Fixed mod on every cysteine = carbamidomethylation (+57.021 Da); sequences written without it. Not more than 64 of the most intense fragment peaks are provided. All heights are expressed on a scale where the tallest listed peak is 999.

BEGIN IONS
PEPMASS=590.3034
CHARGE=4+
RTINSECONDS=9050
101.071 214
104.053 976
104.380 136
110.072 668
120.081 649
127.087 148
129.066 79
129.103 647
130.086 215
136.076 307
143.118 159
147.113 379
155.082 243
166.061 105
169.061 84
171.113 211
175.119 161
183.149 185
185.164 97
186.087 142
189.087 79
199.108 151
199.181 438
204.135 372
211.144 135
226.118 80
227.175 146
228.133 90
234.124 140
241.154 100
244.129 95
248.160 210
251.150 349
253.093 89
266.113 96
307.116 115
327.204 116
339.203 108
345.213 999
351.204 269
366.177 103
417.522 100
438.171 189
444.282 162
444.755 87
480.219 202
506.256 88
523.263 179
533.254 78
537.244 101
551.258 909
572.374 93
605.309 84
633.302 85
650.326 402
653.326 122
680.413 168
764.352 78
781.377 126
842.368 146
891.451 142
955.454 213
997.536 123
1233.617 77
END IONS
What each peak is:
  147.113 y1
  248.160 y2
  345.213 y3
  444.282 y4
  572.374 y5
  997.536 y8
  251.150 b2
  366.177 b3
  480.219 b4
  551.258 b5
  650.326 b6
  129.103 y1-H2O
  130.086 y1-NH3
  327.204 y3-H2O
  633.302 b6-NH3
  523.263 a5
  127.087 internal GP-CO
  143.118 internal AV-CO
  155.082 internal GP
  171.113 internal AV
  183.149 internal PL-CO
  186.087 internal NA
  199.108 internal PT
  211.144 internal PL
  244.129 internal DK
  253.093 internal HD
  339.203 internal PLQ
  438.171 internal HDNA
  101.071 Q immonium
  104.053 M immonium
  110.072 H immonium
  120.081 F immonium
  136.076 Y immonium
Plausible peptides: {"LHDNAVMGQGPLQFYDKVPTK": "99%"}
Theoretical neutral mass: 2357.1838 Da
Share of listed intensity explained: 70%
Cleavages seen: 11 of 20
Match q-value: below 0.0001
Species: Bordetella bronchiseptica
Observed mass: 2357.184 Da

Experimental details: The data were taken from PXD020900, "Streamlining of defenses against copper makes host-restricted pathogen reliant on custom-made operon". The origin of the sample is Bordetella bronchiseptica. The sample: material: cells; medium: Stainer-Scholte medium. Protein digestion was performed with trypsin. Instrument used: Q Exactive.